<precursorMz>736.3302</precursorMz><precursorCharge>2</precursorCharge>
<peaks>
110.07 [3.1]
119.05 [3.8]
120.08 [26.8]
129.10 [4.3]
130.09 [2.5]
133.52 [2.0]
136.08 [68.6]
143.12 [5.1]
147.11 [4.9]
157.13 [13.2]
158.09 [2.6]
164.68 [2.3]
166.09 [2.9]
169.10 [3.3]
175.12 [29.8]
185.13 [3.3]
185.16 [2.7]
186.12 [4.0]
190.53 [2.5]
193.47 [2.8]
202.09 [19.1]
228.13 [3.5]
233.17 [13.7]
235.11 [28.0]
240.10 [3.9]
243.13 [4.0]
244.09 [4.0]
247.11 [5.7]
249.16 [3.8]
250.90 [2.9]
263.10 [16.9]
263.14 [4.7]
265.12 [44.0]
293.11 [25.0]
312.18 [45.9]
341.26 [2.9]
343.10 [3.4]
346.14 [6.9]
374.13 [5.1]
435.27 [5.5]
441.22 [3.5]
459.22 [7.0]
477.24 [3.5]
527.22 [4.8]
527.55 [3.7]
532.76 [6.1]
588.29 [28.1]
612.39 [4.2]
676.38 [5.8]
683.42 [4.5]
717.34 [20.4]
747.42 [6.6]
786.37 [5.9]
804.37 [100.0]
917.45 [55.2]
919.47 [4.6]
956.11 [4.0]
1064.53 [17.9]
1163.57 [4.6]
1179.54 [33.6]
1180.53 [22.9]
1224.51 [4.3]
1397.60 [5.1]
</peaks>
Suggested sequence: YEN[+0.9840]FISEFEHR
Assignment confidence: 99%
Elemental formula: C67H90N16O22
Precursor error: +2.9 ppm
Matched intensity: 71%
Bond coverage: 9 of 10
Source protein: 26S proteasome non-ATPase regulatory subunit 13 (PSMD13, Q9UNM6)
Position in protein: 60-70
Measured neutral mass: 1470.646 Da
Interpreted peaks:
m/z 110.07: imm H
m/z 120.08: imm F
m/z 136.08: imm Y
m/z 158.09: y1-NH3
m/z 175.12: y1
m/z 235.11: int N[+0.9840]F-CO
m/z 263.10: int N[+0.9840]F
m/z 265.12: a2
m/z 293.11: b2
m/z 312.18: y2
m/z 441.22: y3
m/z 459.22: y7 2+
m/z 477.24: int FISE
m/z 532.76: y8 2+
m/z 588.29: y4
m/z 717.34: y5
m/z 804.37: y6
m/z 917.45: y7
m/z 1064.53: y8
m/z 1179.54: y9

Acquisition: Taxonomy: Homo sapiens. The peptide ions were fragmented by HCD.